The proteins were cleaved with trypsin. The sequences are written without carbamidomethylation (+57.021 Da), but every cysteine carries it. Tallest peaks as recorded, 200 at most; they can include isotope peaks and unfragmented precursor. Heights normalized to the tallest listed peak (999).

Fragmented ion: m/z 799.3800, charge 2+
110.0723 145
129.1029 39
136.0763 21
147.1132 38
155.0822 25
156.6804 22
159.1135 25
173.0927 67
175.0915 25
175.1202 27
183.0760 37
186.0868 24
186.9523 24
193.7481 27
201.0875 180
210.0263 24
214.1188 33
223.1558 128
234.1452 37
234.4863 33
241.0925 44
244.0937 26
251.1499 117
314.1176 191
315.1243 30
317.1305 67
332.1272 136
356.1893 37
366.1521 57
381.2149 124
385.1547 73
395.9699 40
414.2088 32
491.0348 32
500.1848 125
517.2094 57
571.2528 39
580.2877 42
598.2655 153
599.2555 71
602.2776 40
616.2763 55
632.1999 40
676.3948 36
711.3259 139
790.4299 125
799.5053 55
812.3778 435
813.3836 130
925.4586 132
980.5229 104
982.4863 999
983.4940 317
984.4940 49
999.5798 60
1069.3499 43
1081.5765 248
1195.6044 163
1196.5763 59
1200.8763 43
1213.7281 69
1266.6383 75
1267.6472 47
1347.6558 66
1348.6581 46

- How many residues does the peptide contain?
  15 residues.

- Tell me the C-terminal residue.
  Lysine, K.

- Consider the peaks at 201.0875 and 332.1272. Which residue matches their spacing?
  Measured gap 131.0397 versus residue mass 131.0405: a match to methionine (M).

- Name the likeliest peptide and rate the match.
  - EAMANVGITSNEFSK (firm)

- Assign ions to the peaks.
  * 129.1029 = y1-H2O
* 147.1132 = y1
* 173.0927 = a2
* 183.0760 = b2-H2O
* 186.0868 = internal-AN
* 201.0875 = b2
* 214.1188 = internal-NV
* 234.1452 = y2
* 244.0937 = internal-NE
* 314.1176 = b3-H2O
* 315.1243 = b3-H2O M+1
* 317.1305 = internal-MAN
* 332.1272 = b3
* 381.2149 = y3
* 385.1547 = b4-H2O
* 500.1848 = b5-NH3
* 517.2094 = b5
* 598.2655 = b6-H2O
* 599.2555 = b6-NH3
* 616.2763 = b6
* 711.3259 = y6
* 812.3778 = y7
* 813.3836 = y7 M+1
* 925.4586 = y8
* 982.4863 = y9
* 983.4940 = y9 M+1
* 984.4940 = y9 M+2
* 1195.6044 = y11
* 1266.6383 = y12
* 1267.6472 = y12 M+1

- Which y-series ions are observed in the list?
  y1, y2, y3, y6, y7, y8, y9, y11 and y12.

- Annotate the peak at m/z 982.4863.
  The m/z 982.4863 peak is y9, meaning the last 9 residues (GITSNEFSK), charge 1+.